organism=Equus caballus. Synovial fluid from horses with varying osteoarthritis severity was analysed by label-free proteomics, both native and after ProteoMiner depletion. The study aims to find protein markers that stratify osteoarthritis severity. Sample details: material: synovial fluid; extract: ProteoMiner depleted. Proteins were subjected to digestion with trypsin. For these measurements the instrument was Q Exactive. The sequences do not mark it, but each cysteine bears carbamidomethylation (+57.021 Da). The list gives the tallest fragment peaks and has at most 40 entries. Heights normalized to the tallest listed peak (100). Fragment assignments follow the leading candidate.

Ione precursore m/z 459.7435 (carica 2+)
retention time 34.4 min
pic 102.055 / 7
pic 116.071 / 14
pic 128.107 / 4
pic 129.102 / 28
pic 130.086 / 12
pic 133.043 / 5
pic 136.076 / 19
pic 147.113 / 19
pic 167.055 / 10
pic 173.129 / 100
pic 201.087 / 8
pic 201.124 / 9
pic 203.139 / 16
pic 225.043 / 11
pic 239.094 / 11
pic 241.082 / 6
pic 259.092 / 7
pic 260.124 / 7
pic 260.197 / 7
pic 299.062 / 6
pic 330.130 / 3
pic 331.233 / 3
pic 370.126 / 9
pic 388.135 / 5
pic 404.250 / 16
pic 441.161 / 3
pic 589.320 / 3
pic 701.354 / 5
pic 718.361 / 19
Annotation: 173.13 is a2, 129.10 is y1-18, 147.11 is y1, 718.36 is y6, 130.09 is y1-17, 370.13 is internal EEE-18, 201.12 is b2, 201.09 is internal EA, 260.20 is y2, 259.09 is internal EE, 102.06 is E immonium, 241.08 is internal EE-18, 388.14 is internal EEE, 589.32 is y5, 331.23 is y3, 330.13 is internal EEA
Best match: SLEEEAIK, probability 99%
Modified residues: none; Calculated monoisotopic mass: 917.4706 Da; Intensity explained: 66%; Bond coverage: 5 of 7; Protein match: Alpha-2-macroglobulin (A2M, F6QAD8); Protein positions: 1164-1171; Order not shown by the fragments: S1-L2